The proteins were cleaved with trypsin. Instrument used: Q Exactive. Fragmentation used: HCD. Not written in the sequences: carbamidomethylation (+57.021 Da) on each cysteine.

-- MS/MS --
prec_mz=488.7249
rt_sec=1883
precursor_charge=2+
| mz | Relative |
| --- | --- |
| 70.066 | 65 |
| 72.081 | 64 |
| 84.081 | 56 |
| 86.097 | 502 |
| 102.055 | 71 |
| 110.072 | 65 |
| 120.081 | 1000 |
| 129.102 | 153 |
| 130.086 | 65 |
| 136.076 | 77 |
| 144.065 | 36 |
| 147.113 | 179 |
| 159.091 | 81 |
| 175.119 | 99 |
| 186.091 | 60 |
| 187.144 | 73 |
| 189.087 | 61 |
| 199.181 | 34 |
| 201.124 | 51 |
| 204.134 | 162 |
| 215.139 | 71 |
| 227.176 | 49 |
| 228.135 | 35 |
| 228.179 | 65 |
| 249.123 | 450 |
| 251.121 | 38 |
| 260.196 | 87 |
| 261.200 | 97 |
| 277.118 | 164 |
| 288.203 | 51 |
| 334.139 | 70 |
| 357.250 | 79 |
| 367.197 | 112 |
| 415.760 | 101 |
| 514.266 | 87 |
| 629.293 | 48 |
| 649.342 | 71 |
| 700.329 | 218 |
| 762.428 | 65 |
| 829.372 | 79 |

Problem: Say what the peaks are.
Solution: 147.11 [y1 +K]; 204.13 [y2 +G]; 367.20 [y3 +Y]; 514.27 [y4 +F]; 629.29 [y5 +D]; 700.33 [y6 +A]; 829.37 [y7 +E]; 277.12 [b2 +FE]; 129.10 [y1-H2O]; 130.09 [y1-NH3]; 249.12 [a2]; 334.14 [internal ADF]; 84.08 [Imm-K-NH3]; 102.06 [Imm-E]; 120.08 [Imm-F]; 136.08 [Imm-Y]

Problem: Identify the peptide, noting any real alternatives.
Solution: FEADFYGK 99%

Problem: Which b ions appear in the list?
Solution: b2.